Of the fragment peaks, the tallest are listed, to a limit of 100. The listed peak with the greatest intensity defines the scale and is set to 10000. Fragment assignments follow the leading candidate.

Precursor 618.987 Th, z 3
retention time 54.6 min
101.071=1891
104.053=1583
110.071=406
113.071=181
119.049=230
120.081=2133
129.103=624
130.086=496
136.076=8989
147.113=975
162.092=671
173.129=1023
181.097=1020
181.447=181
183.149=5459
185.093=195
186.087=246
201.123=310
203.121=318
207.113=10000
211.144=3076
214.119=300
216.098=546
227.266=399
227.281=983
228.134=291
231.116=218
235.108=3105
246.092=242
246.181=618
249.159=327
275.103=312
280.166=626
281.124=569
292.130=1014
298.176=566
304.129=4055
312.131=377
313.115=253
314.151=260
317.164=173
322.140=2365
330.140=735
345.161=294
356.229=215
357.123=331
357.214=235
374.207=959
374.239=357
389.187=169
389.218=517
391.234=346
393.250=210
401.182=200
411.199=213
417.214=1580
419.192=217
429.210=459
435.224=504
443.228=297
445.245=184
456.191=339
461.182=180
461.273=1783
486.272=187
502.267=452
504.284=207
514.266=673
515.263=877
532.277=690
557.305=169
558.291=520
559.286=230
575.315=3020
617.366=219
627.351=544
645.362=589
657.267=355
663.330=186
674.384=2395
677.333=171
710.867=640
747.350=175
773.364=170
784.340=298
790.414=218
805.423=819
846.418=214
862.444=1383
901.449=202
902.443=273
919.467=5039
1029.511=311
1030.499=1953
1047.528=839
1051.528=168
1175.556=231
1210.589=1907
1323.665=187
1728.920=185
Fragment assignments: y1 147.11, y2 246.18, y3 374.24, y4 461.27, y5 575.32, y6 674.38, y7 805.42, y8 862.44, y9 919.47, y10 1047.53, y11 1210.59, y12 1323.67, y13 2+ 710.87, b2 235.11, b3 322.14, b4 435.22, b5 532.28, b6 645.36, y1-H2O 129.10, y1-NH3 130.09, y3-H2O 356.23, y3-NH3 357.21, y5-H2O 557.31, y5-NH3 558.29, y9-H2O 901.45, y9-NH3 902.44, y10-H2O 1029.51, y10-NH3 1030.50, y10-H2O 2+ 515.26, b3-H2O 304.13, b4-H2O 417.21, b5-H2O 514.27, b6-H2O 627.35, b7-H2O 790.41, a2 207.11, a5 504.28, a6 617.37, int. SL-CO 173.13, int. LP-CO 183.15, int. QG 186.09, int. SL 201.12, int. MV-CO 203.12, int. LP 211.14, int. VN 214.12, int. SQ 216.10, int. QV 228.13, int. MV 231.12, int. GGM 246.09, int. SLP-H2O 280.17, int. YQ 292.13, int. SLP 298.18, int. NSQ-H2O 312.13, int. NSQ 330.14, int. MVN 345.16, int. PIY 374.21, int. VNSQ 429.21, int. FSLP 445.25, int. PIYQ 502.27, int. PIYQG 559.29, immonium Q 101.07, immonium M 104.05, immonium F 120.08, immonium Y 136.08
Match: SFSLPIYQGGMVNSQVK
Confidence in the match: about even
Runners-up: SFSLPLYQGGMVNSQVK [about even]
The I/L forms fit the peaks equally well.
Precursor neutral mass: 1853.939 Da

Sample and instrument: The protease used was trypsin. The data were collected using HCD fragmentation.